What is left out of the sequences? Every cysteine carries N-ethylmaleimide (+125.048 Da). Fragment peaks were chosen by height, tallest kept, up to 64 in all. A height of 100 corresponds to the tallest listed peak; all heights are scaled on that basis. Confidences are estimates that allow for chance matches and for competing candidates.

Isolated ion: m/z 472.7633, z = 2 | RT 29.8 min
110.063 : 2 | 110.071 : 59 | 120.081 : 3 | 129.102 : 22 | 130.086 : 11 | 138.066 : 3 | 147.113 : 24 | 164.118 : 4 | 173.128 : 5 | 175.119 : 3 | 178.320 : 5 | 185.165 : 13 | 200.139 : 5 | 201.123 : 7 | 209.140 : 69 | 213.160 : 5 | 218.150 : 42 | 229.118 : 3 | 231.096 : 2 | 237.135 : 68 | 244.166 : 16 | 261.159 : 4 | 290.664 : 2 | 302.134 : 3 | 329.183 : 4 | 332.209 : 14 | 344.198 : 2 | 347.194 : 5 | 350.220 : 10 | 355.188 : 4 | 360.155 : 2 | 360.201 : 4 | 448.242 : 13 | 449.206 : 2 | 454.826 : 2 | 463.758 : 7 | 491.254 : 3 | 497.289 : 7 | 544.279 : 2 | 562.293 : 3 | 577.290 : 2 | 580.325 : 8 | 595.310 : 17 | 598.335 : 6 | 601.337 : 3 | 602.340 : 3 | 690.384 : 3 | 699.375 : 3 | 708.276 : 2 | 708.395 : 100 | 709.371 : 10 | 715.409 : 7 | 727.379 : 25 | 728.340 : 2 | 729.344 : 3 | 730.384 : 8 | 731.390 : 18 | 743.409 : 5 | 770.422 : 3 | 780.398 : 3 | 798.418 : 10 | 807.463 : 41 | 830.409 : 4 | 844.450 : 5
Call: HVLFTEAK
P(correct): 0.99
Next best: none in contention
PTMs: none; Intensity explained: 84%; Bonds covered: 7 of 7; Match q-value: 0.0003; Measured neutral mass: 943.512 Da; Residues whose order the peaks leave open: none
Explained peaks:
110.063 : 2 <?> | 110.071 : 59 <imm H> | 120.081 : 3 <imm F> | 129.102 : 22 <y1-H2O> | 130.086 : 11 <y1-NH3> | 138.066 : 3 <?> | 147.113 : 24 <y1> | 164.118 : 4 <?> | 173.128 : 5 <?> | 175.119 : 3 <?> | 178.320 : 5 <?> | 185.165 : 13 <int(VL-CO)> | 200.139 : 5 <y2-H2O> | 201.123 : 7 <y2-NH3> | 209.140 : 69 <a2> | 213.160 : 5 <int(VL)> | 218.150 : 42 <y2> | 229.118 : 3 <?> | 231.096 : 2 <?> | 237.135 : 68 <b2> | 244.166 : 16 <?> | 261.159 : 4 <int(LF)> | 290.664 : 2 <b5-H2O²⁺> | 302.134 : 3 <int(TEA)> | 329.183 : 4 <y3-H2O> | 332.209 : 14 <b3-H2O> | 344.198 : 2 <?> | 347.194 : 5 <y3> | 350.220 : 10 <b3> | 355.188 : 4 <b6-H2O²⁺> | 360.155 : 2 <?> | 360.201 : 4 <?> | 448.242 : 13 <y4> | 449.206 : 2 <int(FTEA)> | 454.826 : 2 <?> | 463.758 : 7 <precursor-H2O²⁺> | 491.254 : 3 <int(LFTE)> | 497.289 : 7 <b4> | 544.279 : 2 <?> | 562.293 : 3 <?> | 577.290 : 2 <?> | 580.325 : 8 <b5-H2O> | 595.310 : 17 <y5> | 598.335 : 6 <b5> | 601.337 : 3 <?> | 602.340 : 3 <?> | 690.384 : 3 <y6-H2O> | 699.375 : 3 <?> | 708.276 : 2 <?> | 708.395 : 100 <y6> | 709.371 : 10 <b6-H2O> | 715.409 : 7 <?> | 727.379 : 25 <b6> | 728.340 : 2 <?> | 729.344 : 3 <?> | 730.384 : 8 <?> | 731.390 : 18 <?> | 743.409 : 5 <?> | 770.422 : 3 <a7> | 780.398 : 3 <b7-H2O> | 798.418 : 10 <b7> | 807.463 : 41 <y7> | 830.409 : 4 <?> | 844.450 : 5 <?>

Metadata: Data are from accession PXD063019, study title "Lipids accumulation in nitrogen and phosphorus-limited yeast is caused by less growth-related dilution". The study covers Yarrowia lipolytica and Rhodotorula toruloides. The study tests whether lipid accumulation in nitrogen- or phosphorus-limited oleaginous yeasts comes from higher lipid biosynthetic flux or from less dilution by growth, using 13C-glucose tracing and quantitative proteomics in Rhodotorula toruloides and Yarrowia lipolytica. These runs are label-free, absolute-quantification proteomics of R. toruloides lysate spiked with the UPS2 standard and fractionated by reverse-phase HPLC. Conditions of this sample: strain: IFO0880; material: cells; method: label-free data-dependent acquisition, Orbitrap Fusion Lumos. For digestion, trypsin was used. Tandem mass spectra were obtained by HCD.